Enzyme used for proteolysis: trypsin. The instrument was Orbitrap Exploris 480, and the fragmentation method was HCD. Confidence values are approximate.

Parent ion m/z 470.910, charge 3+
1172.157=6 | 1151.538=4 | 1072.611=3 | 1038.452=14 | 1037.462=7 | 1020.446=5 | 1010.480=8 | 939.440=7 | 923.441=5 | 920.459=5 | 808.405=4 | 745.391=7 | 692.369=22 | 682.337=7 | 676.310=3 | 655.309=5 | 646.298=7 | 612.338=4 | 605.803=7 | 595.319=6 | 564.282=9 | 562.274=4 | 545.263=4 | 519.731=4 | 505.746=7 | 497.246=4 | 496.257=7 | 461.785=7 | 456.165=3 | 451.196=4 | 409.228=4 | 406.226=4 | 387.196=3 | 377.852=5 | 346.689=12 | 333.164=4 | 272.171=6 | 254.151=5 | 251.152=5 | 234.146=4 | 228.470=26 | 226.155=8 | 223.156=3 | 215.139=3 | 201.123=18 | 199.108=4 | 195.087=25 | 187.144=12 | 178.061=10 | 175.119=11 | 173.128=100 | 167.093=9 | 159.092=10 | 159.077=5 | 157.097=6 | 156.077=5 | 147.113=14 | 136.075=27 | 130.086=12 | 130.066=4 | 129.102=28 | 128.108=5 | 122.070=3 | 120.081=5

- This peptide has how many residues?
  Length: 13 residues.

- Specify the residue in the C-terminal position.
  Lysine, i.e. K.

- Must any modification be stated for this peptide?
  None to report.

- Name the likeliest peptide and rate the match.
  SISLASCHQLHSK
How sure: 0.99

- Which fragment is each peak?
  y1-H2O 129.102; y1-NH3 130.086; y1 147.113; a2 173.128; b2 201.123; y2 234.146; int(SCHQ) 456.165; y9++ 505.746; y5-NH3 595.319; y11++ 605.803; y5 612.338; y8 939.440; y9 1010.480

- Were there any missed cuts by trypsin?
  No site was missed.

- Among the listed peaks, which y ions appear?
  y1, y2, y5, y8, y9 and y11.

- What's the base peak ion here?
  The ion observed at m/z 173.128 is a2. It represents the first 2 residues (SI), charge 1+, minus CO.

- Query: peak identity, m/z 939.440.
  m/z 939.440: y8, the last 8 residues (SCHQLHSK), charge 1+.